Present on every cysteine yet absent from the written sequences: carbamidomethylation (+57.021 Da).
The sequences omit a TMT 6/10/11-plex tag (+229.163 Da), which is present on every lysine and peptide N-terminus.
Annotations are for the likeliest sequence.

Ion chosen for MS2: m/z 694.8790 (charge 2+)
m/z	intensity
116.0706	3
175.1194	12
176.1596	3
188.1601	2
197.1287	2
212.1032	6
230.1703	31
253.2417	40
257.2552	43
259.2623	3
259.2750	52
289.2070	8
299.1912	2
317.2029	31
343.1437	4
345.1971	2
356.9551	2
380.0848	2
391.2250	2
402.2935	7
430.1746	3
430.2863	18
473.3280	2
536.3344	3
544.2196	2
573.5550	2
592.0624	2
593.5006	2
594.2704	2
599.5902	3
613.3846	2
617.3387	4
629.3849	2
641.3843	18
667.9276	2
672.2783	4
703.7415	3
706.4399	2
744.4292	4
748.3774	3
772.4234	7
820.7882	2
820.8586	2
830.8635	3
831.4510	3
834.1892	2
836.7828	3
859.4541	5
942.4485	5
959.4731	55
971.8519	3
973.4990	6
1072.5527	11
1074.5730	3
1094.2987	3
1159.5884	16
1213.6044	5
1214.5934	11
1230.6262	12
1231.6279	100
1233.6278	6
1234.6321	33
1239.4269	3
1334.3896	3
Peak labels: y1+ (175.1194), y5+ (617.3387), y6+ (748.3774), y8+ (959.4731), y9+ (1072.5527), b1+ (317.2029), b2+ (430.2863), b4+ (641.3843), b5+ (772.4234), b6+ (859.4541), b7+ (973.4990), y8-NH3+ (942.4485), a1+ (289.2070), a2+ (402.2935), a4+ (613.3846), a5+ (744.4292), internal PNM (343.1437), internal PNMS (430.1746), internal PNMSN (544.2196), internal PNMSNQ (672.2783), whole tag (230.1703)
First choice: SLPNMSNQIR
Conf.: secure
Other contenders: none close
PTMs: only the fixed ones
Molecular formula: C55[13C]4H102N17[15N]O18S
Calculated mass: 1387.7445 Da
Matched intensity: 37%
Bond coverage: 7 of 9
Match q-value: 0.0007

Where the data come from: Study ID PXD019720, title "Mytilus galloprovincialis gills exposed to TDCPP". This one is from Mytilus galloprovincialis. The digest was prepared with trypsin. Instrument | LTQ Orbitrap Elite.